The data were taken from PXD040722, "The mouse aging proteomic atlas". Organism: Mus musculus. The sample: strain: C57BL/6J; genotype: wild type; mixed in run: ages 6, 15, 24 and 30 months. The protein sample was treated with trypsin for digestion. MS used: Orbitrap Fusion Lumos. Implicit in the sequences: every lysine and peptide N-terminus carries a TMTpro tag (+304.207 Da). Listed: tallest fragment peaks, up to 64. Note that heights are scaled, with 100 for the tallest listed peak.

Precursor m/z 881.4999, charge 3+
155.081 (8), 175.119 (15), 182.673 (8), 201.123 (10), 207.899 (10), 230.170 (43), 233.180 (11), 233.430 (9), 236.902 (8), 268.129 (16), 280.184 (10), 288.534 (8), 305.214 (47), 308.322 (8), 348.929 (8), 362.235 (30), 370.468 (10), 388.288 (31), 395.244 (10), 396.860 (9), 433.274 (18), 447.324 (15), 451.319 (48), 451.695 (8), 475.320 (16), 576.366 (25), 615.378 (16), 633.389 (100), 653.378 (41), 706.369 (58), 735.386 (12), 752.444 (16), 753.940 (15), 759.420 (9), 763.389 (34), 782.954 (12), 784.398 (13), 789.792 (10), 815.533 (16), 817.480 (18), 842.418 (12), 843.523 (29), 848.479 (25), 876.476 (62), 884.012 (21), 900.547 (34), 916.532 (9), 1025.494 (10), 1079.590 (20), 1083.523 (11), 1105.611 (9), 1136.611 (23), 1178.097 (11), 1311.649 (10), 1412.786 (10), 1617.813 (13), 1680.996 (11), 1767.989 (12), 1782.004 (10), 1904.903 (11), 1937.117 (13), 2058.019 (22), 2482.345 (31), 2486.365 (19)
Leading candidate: GAGTN[Deamidated]GLPTKGPTEVSDK, high
PTMs: deamidation on N5
Elemental formula: C96[13C]21H195N23[15N]6O38
Theoretical neutral mass: 2641.4744 Da
Precursor mass error: +1.3 ppm
Explained intensity: 39%
Bonds covered: 10 of 17
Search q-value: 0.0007
Protein's organism: Mus musculus
Residues the ladder does not order: G3-N5, P8-K10, P12-E14, S16-D17
Explained peaks:
155.081 8 ?
175.119 15 ?
182.673 8 ?
201.123 10 ?
207.899 10 ?
230.170 43 ?
233.180 11 ?
233.430 9 ?
236.902 8 ?
268.129 16 ?
280.184 10 ?
288.534 8 ?
305.214 47 intact tag
308.322 8 ?
348.929 8 ?
362.235 30 b1
370.468 10 ?
388.288 31 ?
395.244 10 ?
396.860 9 ?
433.274 18 b2
447.324 15 ?
451.319 48 y1
451.695 8 ?
475.320 16 ?
576.366 25 ?
615.378 16 ?
633.389 100 ?
653.378 41 y3
706.369 58 b5
735.386 12 ?
752.444 16 y4
753.940 15 b10++
759.420 9 ?
763.389 34 b6
782.954 12 ?
784.398 13 ?
789.792 10 ?
815.533 16 ?
817.480 18 ?
842.418 12 ?
843.523 29 ?
848.479 25 a7
876.476 62 b7
884.012 21 y11++
900.547 34 ?
916.532 9 ?
1025.494 10 ?
1079.590 20 y7
1083.523 11 ?
1105.611 9 y16++
1136.611 23 y8
1178.097 11 ?
1311.649 10 ?
1412.786 10 ?
1617.813 13 ?
1680.996 11 ?
1767.989 12 ?
1782.004 10 ?
1904.903 11 ?
1937.117 13 y13
2058.019 22 ?
2482.345 31 ?
2486.365 19 ?